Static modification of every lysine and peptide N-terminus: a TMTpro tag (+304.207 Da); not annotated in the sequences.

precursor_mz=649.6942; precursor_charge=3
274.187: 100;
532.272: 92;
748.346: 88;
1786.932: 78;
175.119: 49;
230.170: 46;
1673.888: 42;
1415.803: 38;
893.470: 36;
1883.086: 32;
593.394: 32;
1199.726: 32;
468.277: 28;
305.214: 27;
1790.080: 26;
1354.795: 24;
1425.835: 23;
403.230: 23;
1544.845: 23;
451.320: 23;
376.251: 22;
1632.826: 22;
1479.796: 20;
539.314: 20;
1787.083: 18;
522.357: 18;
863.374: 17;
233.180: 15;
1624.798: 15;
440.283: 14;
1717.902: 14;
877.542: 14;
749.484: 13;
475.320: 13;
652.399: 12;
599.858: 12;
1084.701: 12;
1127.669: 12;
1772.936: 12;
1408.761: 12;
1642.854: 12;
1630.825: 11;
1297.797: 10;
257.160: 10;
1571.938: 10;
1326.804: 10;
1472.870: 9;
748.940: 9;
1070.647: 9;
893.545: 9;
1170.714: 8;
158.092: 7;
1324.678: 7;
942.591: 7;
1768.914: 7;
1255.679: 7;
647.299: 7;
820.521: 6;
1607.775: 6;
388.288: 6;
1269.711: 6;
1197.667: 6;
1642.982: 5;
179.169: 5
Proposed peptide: YALKDTDEEVR 99%
Species: Mus musculus; Measured neutral mass: 1946.061 Da; Stretches of unproven order: none
Identified fragments:
* 175.119 = y1
* 274.187 = y2
* 403.230 = y3
* 532.272 = y4
* 647.299 = y5
* 748.346 = y6
* 863.374 = y7
* 1408.761 = y9
* 1479.796 = y10
* 468.277 = b1
* 539.314 = b2
* 652.399 = b3
* 1084.701 = b4
* 1199.726 = b5
* 1415.803 = b7
* 1544.845 = b8
* 1673.888 = b9
* 158.092 = y1-NH3
* 257.160 = y2-NH3
* 440.283 = a1
* 305.214 = intact tag

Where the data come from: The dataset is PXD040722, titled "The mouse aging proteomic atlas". The sample was taken from Mus musculus. Sample details: strain: C57BL/6J; genotype: wild type; mixed in run: ages 6, 15, 24 and 30 months. Enzyme used for proteolysis: trypsin. Instrument used: Orbitrap Fusion Lumos.